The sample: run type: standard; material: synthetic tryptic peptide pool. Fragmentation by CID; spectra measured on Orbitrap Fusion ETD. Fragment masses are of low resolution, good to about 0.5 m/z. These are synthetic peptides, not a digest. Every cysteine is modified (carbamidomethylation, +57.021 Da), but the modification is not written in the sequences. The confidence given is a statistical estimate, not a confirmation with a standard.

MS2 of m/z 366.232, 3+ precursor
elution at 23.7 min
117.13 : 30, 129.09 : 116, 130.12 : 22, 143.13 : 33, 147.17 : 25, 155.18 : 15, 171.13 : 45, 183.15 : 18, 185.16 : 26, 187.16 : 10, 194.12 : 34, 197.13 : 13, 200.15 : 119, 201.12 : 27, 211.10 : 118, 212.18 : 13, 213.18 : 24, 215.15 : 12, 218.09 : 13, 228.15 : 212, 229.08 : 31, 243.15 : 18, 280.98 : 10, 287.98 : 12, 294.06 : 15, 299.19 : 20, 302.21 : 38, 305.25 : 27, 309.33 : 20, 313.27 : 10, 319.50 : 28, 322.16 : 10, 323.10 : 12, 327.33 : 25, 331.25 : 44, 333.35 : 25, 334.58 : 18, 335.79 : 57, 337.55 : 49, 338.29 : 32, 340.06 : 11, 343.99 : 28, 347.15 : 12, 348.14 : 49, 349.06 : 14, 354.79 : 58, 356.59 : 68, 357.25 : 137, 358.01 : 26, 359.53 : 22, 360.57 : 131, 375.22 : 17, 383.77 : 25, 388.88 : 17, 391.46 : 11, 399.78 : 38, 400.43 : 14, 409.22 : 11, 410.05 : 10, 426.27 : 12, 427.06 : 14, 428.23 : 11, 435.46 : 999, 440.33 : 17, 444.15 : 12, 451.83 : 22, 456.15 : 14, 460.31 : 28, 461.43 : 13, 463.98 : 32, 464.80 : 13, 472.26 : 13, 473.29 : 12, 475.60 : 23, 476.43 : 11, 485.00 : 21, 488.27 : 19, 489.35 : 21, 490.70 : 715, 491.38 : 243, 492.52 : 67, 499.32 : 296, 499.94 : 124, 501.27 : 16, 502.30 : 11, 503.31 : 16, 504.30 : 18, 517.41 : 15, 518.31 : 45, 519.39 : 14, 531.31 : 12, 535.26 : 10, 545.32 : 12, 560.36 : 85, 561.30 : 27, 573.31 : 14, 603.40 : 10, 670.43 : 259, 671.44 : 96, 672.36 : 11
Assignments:
* 129.09 = y1-H2O
* 147.17 = y1
* 200.15 = a2 or y2-H2O
* 211.10 = b2-NH3
* 228.15 = b2
* 299.19 = b3
* 331.25 = y3
* 335.79 = y6 2+
* 360.57 = precursor-H2O 3+
* 383.77 = b7 2+
* 399.78 = y7 2+
* 435.46 = y8 2+
* 460.31 = y4
* 490.70 = y9-H2O 2+ or y9-NH3 2+
* 499.32 = y9 2+
* 670.43 = y6
* 671.44 = y6 isotope
Hits:
1) VQAKPLEIAK (99%)
Modifications: none; Monoisotopic mass: 1095.6652 Da; Observed mass: 1095.674 Da; Order not shown by the fragments: P5-L6, I8-A9